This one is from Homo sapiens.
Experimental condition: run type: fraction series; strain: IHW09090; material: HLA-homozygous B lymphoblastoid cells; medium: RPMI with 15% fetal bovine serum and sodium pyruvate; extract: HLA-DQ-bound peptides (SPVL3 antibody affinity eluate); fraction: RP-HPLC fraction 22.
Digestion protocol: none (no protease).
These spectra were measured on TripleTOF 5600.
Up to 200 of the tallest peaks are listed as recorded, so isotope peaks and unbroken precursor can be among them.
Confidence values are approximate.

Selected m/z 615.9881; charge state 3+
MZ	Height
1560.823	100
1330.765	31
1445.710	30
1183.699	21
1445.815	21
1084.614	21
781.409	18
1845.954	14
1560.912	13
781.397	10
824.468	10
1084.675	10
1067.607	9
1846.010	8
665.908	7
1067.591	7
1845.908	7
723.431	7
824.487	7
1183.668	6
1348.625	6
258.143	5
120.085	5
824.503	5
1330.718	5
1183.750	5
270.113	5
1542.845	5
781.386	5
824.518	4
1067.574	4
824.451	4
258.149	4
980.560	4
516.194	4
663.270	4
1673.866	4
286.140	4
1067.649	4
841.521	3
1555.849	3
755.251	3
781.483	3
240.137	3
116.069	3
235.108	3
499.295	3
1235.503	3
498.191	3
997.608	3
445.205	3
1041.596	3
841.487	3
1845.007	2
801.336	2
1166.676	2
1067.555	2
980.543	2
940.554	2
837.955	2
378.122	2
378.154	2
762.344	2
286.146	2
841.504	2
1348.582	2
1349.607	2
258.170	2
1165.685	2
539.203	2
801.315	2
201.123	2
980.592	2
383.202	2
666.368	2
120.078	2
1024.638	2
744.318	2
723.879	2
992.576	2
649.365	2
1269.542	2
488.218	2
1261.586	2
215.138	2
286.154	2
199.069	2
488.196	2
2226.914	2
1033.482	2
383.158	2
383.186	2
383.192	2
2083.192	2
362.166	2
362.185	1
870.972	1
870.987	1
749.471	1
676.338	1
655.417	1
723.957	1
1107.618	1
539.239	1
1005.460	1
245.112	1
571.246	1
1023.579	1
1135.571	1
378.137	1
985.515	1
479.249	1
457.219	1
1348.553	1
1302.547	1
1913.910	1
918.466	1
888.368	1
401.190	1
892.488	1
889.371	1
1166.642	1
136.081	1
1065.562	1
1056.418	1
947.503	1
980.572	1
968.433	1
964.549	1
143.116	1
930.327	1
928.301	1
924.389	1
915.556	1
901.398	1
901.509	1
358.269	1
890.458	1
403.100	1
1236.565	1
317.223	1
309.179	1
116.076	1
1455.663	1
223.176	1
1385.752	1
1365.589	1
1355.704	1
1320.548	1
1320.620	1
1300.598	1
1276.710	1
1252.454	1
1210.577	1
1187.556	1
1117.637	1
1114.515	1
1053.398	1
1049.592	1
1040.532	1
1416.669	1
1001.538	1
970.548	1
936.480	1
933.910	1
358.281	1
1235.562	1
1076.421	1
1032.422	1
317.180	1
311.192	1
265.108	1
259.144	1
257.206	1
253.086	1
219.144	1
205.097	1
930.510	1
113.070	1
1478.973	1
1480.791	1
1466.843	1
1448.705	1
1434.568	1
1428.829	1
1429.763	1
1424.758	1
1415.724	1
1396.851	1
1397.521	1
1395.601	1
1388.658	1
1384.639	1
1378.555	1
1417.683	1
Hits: {"DGIDDFVSGVPRAARTLG": 0.90}
Modified residues: none
Formula: C79H128N24O27
Monoisotopic mass: 1844.9381 Da
Bond coverage: 9 of 17
Protein match: Integrin alpha-V (ITGAV, P06756)
Protein's organism: Homo sapiens
Stretches of unproven order: D1-G2, P11-G18
Fragment ions: 120.078 Imm-F, 215.138 int TL, 258.143 a3, 259.144 a3+i, 286.140 b3, 383.158 b4-18, 498.191 b5-18, 499.295 y10^2, 516.194 b5, 663.270 b6, 744.318 b7-18, 762.344 b7, 824.468 y8-17, 841.504 y8, 888.368 b9-18, 889.371 b9-18+i, 940.554 y9, 980.560 y10-17, 997.608 y10, 1005.460 b10, 1067.591 y11-17, 1084.614 y11, 1165.685 y12-18, 1166.676 y12-17, 1183.699 y12, 1330.765 y13, 1445.815 y14, 1560.823 y15, 1673.866 y16, 1845.954 precursor